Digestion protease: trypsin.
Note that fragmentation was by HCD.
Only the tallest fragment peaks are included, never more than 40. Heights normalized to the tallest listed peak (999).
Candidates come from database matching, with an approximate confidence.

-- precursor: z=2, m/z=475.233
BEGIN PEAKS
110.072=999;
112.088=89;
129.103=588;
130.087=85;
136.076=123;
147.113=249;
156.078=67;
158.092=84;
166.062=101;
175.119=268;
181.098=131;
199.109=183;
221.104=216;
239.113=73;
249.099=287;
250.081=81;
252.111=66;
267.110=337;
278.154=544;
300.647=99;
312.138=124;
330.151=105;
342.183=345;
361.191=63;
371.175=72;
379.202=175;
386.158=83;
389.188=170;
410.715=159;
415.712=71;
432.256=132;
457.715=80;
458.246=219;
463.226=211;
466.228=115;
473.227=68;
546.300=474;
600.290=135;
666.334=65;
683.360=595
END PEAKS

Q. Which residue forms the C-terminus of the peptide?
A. Arginine, symbol R.

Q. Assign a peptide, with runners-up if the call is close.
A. EHHNSVAR
Match confidence: secure

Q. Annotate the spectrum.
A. 110.072 imm(H), 683.360 y6, 546.300 y5, 342.183 y6(2+), 267.110 b2, 249.099 b2-H2O, 175.119 y1, 410.715 y7(2+), 432.256 y4, 466.228 parent-H2O(2+), 112.088 imm(R-NH3), 158.092 y1-NH3, 386.158 b3-H2O, 239.113 a2, 252.111 int. HN, 666.334 y6-NH3